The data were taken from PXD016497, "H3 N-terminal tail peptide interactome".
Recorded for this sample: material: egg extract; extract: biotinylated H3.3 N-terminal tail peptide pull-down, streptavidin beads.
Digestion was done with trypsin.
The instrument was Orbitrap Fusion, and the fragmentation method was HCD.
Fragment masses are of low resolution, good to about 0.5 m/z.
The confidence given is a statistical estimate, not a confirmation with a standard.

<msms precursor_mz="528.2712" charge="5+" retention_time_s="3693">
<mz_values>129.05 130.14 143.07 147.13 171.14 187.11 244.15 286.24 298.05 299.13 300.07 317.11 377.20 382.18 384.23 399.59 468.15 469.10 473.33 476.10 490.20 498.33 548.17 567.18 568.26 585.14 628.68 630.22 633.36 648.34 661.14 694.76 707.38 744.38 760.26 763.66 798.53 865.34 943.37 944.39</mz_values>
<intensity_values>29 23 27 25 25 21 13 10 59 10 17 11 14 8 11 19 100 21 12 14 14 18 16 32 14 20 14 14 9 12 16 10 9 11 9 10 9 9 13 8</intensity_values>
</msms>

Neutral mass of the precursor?
Applying (m/z − 1.00728) × 5 yields 2636.320 Da.

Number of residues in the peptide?
21 residues in total.

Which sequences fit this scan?
RGGLNYHFWQEVHQMPFHLLK
Chance of being right: 0.99

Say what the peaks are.
129.05 = a1 or y1-H2O | 147.13 = y1 | 187.11 = y3 2+ | 585.14 = b14 3+ | 498.33 = b5 | 661.14 = b16 3+ or b6 | 630.22 = b10 2+ | 473.33 = b8 2+ | 744.38 = b12 2+ | 384.23 = b4 | 694.76 = b11 2+ | 633.36 = a6 | 798.53 = b7

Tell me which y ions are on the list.
y1 and y3.

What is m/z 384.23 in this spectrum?
The peak at m/z 384.23 comes from b4, that is, the first 4 residues (RGGL), charge 1+.

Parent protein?
Vitellogenin-B2 (vtgb1.S, A0A8J0V274), residues 282 to 302; number of other genes with the same peptide: 1.

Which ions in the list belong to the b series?
b4, b5, b7, b8, b10, b11, b12 and b14.